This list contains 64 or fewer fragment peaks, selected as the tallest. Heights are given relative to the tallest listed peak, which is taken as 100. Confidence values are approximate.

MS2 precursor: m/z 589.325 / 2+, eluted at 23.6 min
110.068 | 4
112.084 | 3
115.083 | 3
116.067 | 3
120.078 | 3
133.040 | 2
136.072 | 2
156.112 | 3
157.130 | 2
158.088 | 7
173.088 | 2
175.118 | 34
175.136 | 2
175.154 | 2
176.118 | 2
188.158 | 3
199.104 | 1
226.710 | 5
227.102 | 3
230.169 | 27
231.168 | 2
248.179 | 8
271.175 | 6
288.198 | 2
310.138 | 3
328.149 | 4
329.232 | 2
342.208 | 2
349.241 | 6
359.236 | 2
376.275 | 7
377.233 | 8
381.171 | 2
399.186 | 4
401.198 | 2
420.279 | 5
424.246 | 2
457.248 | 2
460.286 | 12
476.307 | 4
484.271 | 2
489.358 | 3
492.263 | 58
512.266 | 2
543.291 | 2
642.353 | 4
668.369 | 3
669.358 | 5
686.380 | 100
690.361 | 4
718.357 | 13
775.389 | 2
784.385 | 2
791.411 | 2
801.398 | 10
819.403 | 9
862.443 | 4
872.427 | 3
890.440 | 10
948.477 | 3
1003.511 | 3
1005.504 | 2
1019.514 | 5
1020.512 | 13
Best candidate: [TMT6plex]-FDPETALR (prob. 90%)
Modified residues: a TMT 6/10/11-plex tag on the N-terminus
Formula: C50[13C]4H85N12[15N]O16
Share of listed intensity explained: 79%
Bonds covered: 6 of 7
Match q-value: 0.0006
Order not fixed by the main ion series: P3-E4
Fragment assignments:
- immonium R-17, 112.084
- immonium F, 120.078
- y1-17, 158.088
- int(TA), 173.088
- y1, 175.118
- y1 M+1, 176.118
- int(PE-28), 199.104
- int(PE), 227.102
- intact tag, 230.169
- intact tag M+1, 231.168
- y2-17, 271.175
- y2, 288.198
- int(PET-18), 310.138
- int(PET), 328.149
- y3-17, 342.208
- a1, 349.241
- y3, 359.236
- b1, 377.233
- int(PETA), 399.186
- y4, 460.286
- b2, 492.263
- int(PETAL), 512.266
- y6-18, 668.369
- y6-17, 669.358
- y6, 686.380
- a4, 690.361
- b4, 718.357
- y7-17, 784.385
- a5, 791.411
- y7, 801.398
- b5, 819.403
- a6, 862.443
- b6-18, 872.427
- b6, 890.440
- b7, 1003.511

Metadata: The sample originates from Arabidopsis thaliana. Recorded for this sample: material: whole seedlings. Cleavage enzyme: trypsin. Spectra were recorded on Q Exactive using HCD fragmentation.